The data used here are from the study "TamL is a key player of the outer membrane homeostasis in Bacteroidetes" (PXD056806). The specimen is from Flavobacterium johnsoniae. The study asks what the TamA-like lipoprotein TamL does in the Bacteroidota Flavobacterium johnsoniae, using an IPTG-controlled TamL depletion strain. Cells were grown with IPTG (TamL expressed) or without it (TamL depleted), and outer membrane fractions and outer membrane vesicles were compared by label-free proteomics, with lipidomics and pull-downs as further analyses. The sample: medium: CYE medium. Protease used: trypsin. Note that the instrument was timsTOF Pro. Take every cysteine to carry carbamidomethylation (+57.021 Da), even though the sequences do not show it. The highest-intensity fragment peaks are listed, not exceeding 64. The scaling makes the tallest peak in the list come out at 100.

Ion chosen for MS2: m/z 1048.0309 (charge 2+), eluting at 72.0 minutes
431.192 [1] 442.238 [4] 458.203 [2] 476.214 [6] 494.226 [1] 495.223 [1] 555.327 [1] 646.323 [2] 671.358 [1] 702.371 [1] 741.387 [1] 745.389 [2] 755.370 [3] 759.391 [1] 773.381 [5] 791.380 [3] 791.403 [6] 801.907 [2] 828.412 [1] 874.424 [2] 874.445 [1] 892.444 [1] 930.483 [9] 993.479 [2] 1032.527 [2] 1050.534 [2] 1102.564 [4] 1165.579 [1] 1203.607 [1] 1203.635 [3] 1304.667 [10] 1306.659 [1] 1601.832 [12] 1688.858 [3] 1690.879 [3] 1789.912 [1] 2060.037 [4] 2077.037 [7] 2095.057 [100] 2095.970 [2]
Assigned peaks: [(442.24, "y4"), (555.33, "y5"), (930.48, "y8"), (1102.56, "y10"), (1203.61, "y11"), (1304.67, "y12"), (702.37, "y13(2+)"), (1601.83, "y15"), (1688.86, "y16"), (1789.91, "y17"), (494.23, "b5"), (791.40, "b8"), (892.44, "b9"), (993.48, "b10"), (1165.58, "b12"), (476.21, "b5-H2O"), (773.38, "b8-H2O"), (874.42, "b9-H2O"), (2095.06, "precursor")]
Candidates, best first:
* GTFTSPTVTTATPFMIHTGK, probability 99%
Modified residues: none
Formula: C94H147N23O29S
Monoisotopic mass: 2094.0456 Da
Matched intensity: 79%
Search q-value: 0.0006
From protein: Copper-binding protein MbnP-like domain-containing protein (SAMN05444388_102587, A0A1M5JL08)
Residues: 164-183
Neutral mass: 2094.047 Da
Order not shown by the fragments: G1-F3, P6-T7, A11-T12, P13-M15, H17-K20